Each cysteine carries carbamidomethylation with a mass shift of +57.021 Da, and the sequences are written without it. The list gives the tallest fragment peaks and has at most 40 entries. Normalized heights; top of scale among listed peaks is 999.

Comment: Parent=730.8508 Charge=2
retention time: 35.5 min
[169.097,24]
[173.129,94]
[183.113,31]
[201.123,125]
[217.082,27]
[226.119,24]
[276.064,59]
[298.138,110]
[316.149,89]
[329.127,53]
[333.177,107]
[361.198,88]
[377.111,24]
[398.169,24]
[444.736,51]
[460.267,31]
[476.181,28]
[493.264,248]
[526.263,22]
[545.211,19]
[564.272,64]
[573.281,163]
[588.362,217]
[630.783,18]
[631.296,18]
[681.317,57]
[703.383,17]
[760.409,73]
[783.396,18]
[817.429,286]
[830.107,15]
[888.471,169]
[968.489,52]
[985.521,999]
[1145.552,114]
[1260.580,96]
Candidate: VTDCPAGGDKVWR
Chance of being right: 0.99
Next best: -
Formula: C62H97N19O20S
Mass error: -0.5 ppm
Bond coverage: 11 of 12
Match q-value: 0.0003
From protein: Kininogen (LOC106584303, A0A1S3PBB7)
Location: 88-100
Annotation: 361.198 is y2, 460.267 is y3, 588.362 is y4, 703.383 is y5, 760.409 is y6, 817.429 is y7, 888.471 is y8, 444.736 is y8 2+, 985.521 is y9, 493.264 is y9 2+, 1145.552 is y10, 573.281 is y10 2+, 1260.580 is y11, 681.317 is y12 2+, 201.123 is b2, 316.149 is b3, 476.181 is b4, 968.489 is y9-NH3, 564.272 is y10-H2O 2+, 183.113 is b2-H2O, 298.138 is b3-H2O, 173.129 is a2, 169.097 is internal PA, 217.082 is internal TD, 226.119 is internal PAG, 276.064 is internal DC, 329.127 is internal CPA, 377.111 is internal TDC, 398.169 is internal PAGGD, 526.263 is internal PAGGDK

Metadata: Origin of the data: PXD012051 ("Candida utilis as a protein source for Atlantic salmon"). Sample organism: Salmo salar. Peptides were produced with trypsin as the protease. Mass spectrometer: Q Exactive.